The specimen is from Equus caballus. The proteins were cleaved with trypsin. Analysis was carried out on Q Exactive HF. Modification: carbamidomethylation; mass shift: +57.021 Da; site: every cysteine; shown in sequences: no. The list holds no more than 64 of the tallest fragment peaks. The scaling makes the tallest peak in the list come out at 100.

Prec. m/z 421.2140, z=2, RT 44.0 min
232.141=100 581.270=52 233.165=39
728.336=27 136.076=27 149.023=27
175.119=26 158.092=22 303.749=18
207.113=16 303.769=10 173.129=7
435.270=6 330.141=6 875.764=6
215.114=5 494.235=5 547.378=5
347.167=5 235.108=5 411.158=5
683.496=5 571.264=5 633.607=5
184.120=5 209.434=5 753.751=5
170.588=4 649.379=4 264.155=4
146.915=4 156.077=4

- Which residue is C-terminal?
  The residue is arginine (R).

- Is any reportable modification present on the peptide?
  Modifications to report: none.

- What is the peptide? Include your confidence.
  IFSFDGR
Est. probability: 0.99

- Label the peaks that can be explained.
  158.092: y1-NH3, 175.119: y1, 207.113: int. FS-CO, 215.114: y2-NH3, 232.141: y2, 233.165: a2, 235.108: int. FS, 330.141: y3-NH3, 347.167: y3, 494.235: y4, 581.270: y5, 728.336: y6

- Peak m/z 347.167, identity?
  The ion observed at m/z 347.167 is y3. It represents the last 3 residues (DGR), charge 1+.

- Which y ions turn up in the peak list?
  y1, y2, y3, y4, y5 and y6.